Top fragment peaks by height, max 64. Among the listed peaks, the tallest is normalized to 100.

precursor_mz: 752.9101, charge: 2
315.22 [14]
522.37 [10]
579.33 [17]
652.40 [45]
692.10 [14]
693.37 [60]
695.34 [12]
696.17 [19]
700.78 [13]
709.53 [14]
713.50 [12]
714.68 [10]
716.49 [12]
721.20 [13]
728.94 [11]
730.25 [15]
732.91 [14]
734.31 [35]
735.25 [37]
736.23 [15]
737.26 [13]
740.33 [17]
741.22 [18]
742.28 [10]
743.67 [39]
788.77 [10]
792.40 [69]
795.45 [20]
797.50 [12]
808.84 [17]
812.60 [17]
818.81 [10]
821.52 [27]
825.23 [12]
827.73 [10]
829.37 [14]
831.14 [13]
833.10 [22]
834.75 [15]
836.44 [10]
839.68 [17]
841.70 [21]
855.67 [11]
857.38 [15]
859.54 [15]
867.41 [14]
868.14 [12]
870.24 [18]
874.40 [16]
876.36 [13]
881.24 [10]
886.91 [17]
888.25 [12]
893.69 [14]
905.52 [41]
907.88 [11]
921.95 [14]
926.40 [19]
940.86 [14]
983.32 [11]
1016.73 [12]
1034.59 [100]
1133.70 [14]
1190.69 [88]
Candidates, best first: {"NSIGVEIVNGDFLK": 0.99}
Modifications: none; Elemental formula: C67H109N17O22; Mass error: +8.2 ppm; Explained intensity: 43%; Cleavages seen: 9 of 13; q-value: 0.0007; Protein: DUF31 domain-containing protein (MHJ_0613, Q4A974); Protein positions: 332-345; Protein's organism: Mesomycoplasma hyopneumoniae; Neutral mass: 1503.806 Da
Peak assignments:
ion	m/z
y9	1034.59
y11	1190.69
y7	792.40
y6	693.37
y12(2+)	652.40
y8	905.52
precursor-H2O(2+)	743.67
b8-NH3	795.45
b8	812.60
y5	579.33
y10	1133.70
b3	315.22
b7-H2O	695.34
b7	713.50
y4	522.37

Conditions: The study covers Mesomycoplasma hyopneumoniae J and Mesomycoplasma hyopneumoniae 7448. Recorded for this sample: strain: 7448; treatment: control (no stress). Peptides were generated by digestion with trypsin. The instrument was LTQ Orbitrap Elite, and the fragmentation method was CID. Expect fragment mass errors of up to 0.5 m/z.